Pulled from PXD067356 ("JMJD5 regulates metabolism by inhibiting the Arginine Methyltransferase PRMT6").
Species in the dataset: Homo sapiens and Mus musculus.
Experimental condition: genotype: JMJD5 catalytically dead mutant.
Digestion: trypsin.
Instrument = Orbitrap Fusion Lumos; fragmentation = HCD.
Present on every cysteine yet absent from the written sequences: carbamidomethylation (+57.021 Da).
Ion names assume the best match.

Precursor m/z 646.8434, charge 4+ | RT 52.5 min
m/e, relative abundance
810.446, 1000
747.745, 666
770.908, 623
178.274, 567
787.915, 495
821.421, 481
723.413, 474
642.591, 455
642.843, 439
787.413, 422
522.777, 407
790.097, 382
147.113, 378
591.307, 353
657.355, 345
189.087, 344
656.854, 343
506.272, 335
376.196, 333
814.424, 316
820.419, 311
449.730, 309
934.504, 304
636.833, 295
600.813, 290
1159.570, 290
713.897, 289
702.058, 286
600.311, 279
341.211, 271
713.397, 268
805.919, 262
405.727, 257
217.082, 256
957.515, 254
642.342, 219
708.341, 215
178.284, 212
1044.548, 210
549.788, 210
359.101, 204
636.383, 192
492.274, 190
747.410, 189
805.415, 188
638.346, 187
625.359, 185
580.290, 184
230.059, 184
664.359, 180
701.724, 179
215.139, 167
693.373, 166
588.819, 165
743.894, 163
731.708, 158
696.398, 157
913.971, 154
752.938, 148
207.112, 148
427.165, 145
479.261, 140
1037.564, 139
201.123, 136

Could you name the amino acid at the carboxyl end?
K (lysine).

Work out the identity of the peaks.
147.113 (y1 +K); 636.383 (y5); 723.413 (y6 +S); 810.446 (y7 +S); 405.727 (y7(2+)); 957.515 (y8 +F); 479.261 (y8(2+)); 1044.548 (y9 +S); 522.777 (y9(2+)); 1159.570 (y10 +D); 580.290 (y10(2+)); 636.833 (y11(2+) +L); 693.373 (y12(2+) +L); 743.894 (y13(2+) +T); 787.413 (y14(2+) +S); 701.724 (y18(3+)); 747.410 (y19(3+) +H); 790.097 (y20(3+) +Q); 217.082 (b2 +SE); 376.196 (b6(2+)); 449.730 (b7(2+) +F); 506.272 (b8(2+) +L); 549.788 (b9(2+) +S); 600.311 (b10(2+) +T); 656.854 (b11(2+) +L); 713.397 (b12(2+) +L); 770.908 (b13(2+) +D); 814.424 (b14(2+) +S); 591.307 (b10-H2O(2+)); 805.415 (b14-H2O(2+)); 189.087 (a2); 642.342 (precursor-H2O(4+)); 642.591 (precursor-NH3(4+)); 201.123 (internal LS); 215.139 (internal TL); 600.813 (b10(2+) iso1); 642.843 (precursor-NH3(4+) iso1); 657.355 (b11(2+) iso1); 702.058 (y18(3+) iso1); 713.897 (b12(2+) iso1); 787.915 (y14(2+) iso1); 805.919 (b14-H2O(2+) iso1)

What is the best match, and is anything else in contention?
SEQHLRFLSTLLDSFSSSRVFK
Confidence: 99%

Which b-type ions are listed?
b2, b6, b7, b8, b9, b10, b11, b12, b13 and b14.

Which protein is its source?
E3 ubiquitin-protein ligase listerin (LTN1, O94822, Homo sapiens), residues 610 to 631.

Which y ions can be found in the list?
y1, y5, y6, y7, y8, y9, y10, y11, y12, y13, y14, y18, y19 and y20.